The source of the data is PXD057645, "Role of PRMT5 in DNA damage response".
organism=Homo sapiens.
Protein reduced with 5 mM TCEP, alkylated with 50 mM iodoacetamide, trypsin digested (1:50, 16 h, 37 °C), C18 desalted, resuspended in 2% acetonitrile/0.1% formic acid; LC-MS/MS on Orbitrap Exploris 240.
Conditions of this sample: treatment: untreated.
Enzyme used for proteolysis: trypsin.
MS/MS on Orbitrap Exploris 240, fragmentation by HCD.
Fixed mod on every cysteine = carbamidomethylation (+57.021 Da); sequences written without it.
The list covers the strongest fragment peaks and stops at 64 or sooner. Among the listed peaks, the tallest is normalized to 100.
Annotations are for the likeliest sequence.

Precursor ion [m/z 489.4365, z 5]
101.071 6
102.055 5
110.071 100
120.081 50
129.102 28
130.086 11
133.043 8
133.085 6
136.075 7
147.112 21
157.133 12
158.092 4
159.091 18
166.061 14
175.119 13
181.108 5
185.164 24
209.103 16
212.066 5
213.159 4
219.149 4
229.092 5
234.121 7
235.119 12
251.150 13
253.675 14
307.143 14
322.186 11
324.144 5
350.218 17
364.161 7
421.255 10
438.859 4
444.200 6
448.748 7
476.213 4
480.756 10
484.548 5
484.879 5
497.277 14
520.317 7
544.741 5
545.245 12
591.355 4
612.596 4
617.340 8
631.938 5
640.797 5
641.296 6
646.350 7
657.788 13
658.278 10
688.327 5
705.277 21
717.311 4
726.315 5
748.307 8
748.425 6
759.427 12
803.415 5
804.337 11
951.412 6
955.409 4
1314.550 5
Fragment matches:
y1	147.11
y2	307.14
y3	444.20
y4	545.25
y5	705.28
y6	804.34
y7	951.41
y7^2	476.21
y8^2	544.74
y10	1314.55
y10^2	657.79
y10^3	438.86
y11^2	726.32
y11^3	484.55
y15^2	955.41
b2	213.16
b3	350.22
b4	421.26
b6	591.36
y1-18	129.10
y1-17	130.09
y11-18^2	717.31
a2	185.16
internal HA-28	181.11
internal HA	209.10
internal HP	235.12
internal IH	251.15
internal IHA	322.19
internal WH	324.14
internal HPE	364.16
Imm-Q	101.07
Imm-E	102.06
Imm-H	110.07
Imm-F	120.08
Imm-C(cam)	133.04
Imm-W	159.09
y11^3 13C	484.88
First choice: VIHALGQSWHPEHFVCTHCK (prob. 99%)
Formula: C109H159N33O28S2; Theoretical neutral mass: 2442.1474 Da; Error: -0.5 ppm; Share of listed intensity explained: 70%; Backbone bonds with an ion: 15 of 19; Organism: Homo sapiens; Measured neutral mass: 2442.146 Da; Stretches of unproven order: V1-I2, Q7-W9, P11-E12